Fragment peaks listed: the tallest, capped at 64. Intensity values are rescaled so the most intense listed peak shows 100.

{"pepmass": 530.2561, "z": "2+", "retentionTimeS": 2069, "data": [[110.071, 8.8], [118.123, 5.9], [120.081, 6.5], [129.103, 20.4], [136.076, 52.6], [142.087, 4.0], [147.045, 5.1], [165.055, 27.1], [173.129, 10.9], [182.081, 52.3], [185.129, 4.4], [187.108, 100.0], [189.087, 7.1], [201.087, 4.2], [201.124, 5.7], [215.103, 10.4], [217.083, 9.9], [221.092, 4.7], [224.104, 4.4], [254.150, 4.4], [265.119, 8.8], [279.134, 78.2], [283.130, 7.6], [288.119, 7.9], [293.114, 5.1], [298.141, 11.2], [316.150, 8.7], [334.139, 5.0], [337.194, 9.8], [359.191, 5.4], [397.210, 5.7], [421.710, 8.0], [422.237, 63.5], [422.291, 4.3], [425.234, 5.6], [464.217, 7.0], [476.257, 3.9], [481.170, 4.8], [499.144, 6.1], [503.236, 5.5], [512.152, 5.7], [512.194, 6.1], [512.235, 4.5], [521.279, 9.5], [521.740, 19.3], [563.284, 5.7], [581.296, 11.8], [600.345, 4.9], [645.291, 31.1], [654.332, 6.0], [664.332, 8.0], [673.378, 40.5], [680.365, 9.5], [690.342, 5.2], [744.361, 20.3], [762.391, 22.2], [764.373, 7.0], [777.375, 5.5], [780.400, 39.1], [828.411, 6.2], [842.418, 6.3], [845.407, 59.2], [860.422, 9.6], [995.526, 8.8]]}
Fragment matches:
y1: 182.081
y2: 283.130
y5: 645.291
y6: 744.361
y7: 845.407
b2: 215.103
b3: 316.150
b7: 777.375
y2-18: 265.119
y5-64: 581.296
y6-64: 680.365
b3-18: 298.141
b4-18: 397.210
b8-18: 860.422
a2: 187.108
precursor-17(2+): 521.740
int VT-28: 173.129
int ST: 189.087
int VT: 201.124
int KM[+15.9949]ST: 464.217
int TVKM[+15.9949]: 476.257
immonium Y: 136.076
Candidate sequences: {"DVTVKM[+15.9949]STY": 0.99}
Molecular formula: C45H74N10O17S; Mass error: +2.1 ppm; Intensity explained: 48%; Bonds covered: 5 of 8; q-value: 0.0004; Protein match: Endoplasmic reticulum aminopeptidase 1 (ERAP1, Q9NZ08); Protein's organism: Homo sapiens; Measured neutral mass: 1058.498 Da; Order taken from the database: D1-V2, K5-S7

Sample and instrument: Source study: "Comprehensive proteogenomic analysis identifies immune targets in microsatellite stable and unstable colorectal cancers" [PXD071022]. Species of origin: Homo sapiens. Recorded for this sample: material: primary tumor tissue (large intestine); clinical group: colorectal adenocarcinoma; extract: HLA class I peptides (W6/32 immunoprecipitation). Take into account that no protease digestion was applied to these peptides. Instrument = Orbitrap Ascend.